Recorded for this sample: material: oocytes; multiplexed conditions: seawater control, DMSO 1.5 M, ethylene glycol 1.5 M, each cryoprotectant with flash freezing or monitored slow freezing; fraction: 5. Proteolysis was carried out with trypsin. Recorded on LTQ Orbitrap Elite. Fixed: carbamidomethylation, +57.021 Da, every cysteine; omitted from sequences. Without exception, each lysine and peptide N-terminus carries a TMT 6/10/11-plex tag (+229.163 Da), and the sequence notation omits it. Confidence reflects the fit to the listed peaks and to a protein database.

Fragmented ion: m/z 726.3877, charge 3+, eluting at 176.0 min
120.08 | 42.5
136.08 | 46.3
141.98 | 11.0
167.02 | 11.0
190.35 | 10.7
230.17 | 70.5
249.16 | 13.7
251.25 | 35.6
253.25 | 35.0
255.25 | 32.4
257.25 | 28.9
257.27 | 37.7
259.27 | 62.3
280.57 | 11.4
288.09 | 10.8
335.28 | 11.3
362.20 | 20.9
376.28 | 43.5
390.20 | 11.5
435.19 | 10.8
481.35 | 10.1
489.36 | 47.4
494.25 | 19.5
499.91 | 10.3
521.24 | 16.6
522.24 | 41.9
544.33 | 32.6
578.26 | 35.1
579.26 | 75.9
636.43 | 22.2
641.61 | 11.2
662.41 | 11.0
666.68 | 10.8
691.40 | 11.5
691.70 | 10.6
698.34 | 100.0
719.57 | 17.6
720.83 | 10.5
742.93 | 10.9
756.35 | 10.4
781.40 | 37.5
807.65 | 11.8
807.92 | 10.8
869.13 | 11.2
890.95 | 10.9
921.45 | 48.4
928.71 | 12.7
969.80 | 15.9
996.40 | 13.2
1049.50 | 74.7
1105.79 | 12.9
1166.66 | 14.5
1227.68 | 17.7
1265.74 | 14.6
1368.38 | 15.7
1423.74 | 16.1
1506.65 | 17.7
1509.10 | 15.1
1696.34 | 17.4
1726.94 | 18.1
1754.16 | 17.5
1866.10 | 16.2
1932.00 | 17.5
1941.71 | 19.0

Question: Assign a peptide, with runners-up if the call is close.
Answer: {"ISNFDDAGLYDTFLK": 0.99}

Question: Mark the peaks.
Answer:
y1: 376.28
y2: 489.36
y3: 636.43
b3: 544.33
b4: 691.40
b6: 921.45
b8: 1049.50
TFL internal: 362.20
F immonium: 120.08
Y immonium: 136.08
cleaved tag: 230.17

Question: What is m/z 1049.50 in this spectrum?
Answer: The peak at m/z 1049.50 is b8: the first 8 residues (ISNFDDAG), charge 1+.

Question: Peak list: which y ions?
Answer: y1, y2 and y3.

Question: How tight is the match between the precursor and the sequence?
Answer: The m/z calculates to 726.3892, so the error is -2.1 ppm.